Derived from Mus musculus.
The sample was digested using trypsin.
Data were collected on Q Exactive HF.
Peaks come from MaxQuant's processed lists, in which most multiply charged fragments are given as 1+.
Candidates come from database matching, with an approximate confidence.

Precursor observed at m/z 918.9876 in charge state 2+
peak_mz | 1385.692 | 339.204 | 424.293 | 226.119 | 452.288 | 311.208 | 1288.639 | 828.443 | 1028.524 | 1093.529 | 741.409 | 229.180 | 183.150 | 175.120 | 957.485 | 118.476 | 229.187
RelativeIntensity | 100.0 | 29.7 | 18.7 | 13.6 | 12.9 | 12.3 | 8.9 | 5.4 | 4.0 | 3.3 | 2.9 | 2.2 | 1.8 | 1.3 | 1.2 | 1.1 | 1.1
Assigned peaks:
ion	m/z
y1 +R	175.12
y6	741.41
y7 +S	828.44
y8 +E	957.49
y9 +A	1028.52
y11 +PY	1288.64
y12 +P	1385.69
b4	339.20
b5 +L	452.29
a2	183.15
a4	311.21
a5	424.29
internal-PGA	226.12
Proposed sequence: LPGALPPYAESPPC(+71.04)VVR
Reliability: 70%
Observed mass: 1835.961 Da